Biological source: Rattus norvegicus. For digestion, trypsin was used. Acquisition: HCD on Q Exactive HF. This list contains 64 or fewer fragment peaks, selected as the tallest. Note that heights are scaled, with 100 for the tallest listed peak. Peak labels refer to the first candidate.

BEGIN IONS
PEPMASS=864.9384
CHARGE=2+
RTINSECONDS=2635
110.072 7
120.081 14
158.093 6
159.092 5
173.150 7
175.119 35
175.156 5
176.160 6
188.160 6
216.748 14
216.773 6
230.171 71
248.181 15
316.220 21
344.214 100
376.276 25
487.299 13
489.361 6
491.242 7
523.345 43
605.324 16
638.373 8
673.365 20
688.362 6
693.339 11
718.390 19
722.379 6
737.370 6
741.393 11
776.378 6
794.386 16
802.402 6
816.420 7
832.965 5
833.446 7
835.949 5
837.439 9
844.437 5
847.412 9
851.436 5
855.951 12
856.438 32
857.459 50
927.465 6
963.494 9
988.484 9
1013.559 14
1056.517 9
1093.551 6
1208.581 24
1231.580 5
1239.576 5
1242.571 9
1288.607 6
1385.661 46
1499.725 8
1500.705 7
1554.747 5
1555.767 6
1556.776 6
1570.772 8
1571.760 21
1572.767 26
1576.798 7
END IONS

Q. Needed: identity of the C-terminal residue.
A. Arginine, written R.

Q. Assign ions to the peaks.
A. 175.119 -> y1 +R, 487.299 -> y4 +LQA, 673.365 -> y6 +GE, 802.402 -> y7 +E, 988.484 -> y8 +W, 1231.580 -> y10 +GW, 1288.607 -> y11 +G, 1385.661 -> y12 +P, 693.339 -> y12++, 344.214 -> b1 +[TMT6plex]-N, 741.393 -> b5, 927.465 -> b6 +W, 1056.517 -> b7 +E, 1242.571 -> b9 +GE, 1554.747 -> b12 +LQA, 158.093 -> y1-NH3, 316.220 -> a1, 856.438 -> parent-NH3++, 159.092 -> immonium W, 230.171 -> whole tag

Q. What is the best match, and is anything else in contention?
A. [TMT6plex]-NPGGWWEGELQAR (confidence 0.99)

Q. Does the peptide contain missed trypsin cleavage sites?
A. Missed sites: 0.